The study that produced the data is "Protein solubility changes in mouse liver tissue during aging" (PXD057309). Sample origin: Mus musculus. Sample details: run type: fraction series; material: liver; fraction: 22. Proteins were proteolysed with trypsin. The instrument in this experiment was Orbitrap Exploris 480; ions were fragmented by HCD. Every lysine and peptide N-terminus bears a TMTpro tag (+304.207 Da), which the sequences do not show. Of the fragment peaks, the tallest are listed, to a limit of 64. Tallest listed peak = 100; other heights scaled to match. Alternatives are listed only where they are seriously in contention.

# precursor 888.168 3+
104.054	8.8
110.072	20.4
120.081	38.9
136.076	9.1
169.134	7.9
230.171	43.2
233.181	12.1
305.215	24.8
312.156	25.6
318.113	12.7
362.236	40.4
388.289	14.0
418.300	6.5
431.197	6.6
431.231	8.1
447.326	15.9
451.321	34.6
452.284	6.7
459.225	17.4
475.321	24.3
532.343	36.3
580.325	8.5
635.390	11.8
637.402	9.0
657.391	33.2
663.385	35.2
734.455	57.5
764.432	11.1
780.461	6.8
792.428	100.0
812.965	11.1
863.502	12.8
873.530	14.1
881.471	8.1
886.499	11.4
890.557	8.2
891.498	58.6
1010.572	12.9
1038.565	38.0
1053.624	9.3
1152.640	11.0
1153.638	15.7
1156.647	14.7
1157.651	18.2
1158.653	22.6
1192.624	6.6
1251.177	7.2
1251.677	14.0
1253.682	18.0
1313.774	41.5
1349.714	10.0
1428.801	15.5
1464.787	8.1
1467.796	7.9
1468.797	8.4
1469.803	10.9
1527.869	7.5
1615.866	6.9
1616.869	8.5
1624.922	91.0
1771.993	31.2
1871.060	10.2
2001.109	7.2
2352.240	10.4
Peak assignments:
mz,ion
104.05,immonium M
120.08,immonium F
136.08,immonium Y
305.22,cleaved tag
312.16,internal PVD
318.11,internal GME
362.24,b1
431.20,internal LGME
447.33,a2
451.32,y1
459.23,internal FPVD
475.32,b2
532.34,b3
580.33,internal FIYR
635.39,a4
637.40,y2
657.39,y7(2+)
663.39,b4
734.46,y3
764.43,y9(2+)
792.43,b5
812.97,y10(2+)
863.50,a6
873.53,y4-17
886.50,y11(2+)
890.56,y4
891.50,b6
1010.57,a7
1038.57,b7
1053.62,y5
1313.77,y7
1349.71,b10
1428.80,y8
1527.87,y9
1624.92,y10
1771.99,y11
1871.06,y12
Leading candidate: GLGMEVFPVDFIYRPWK
Posterior probability: 0.99
PTMs: only the fixed ones
Chemical formula: C116[13C]14H194N24[15N]4O29S
Theoretical neutral mass: 2661.4638 Da
Matched intensity: 74%
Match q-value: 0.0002
Organism: Mus musculus
Measured neutral mass: 2661.482 Da
Residues whose order the peaks leave open: F11-I12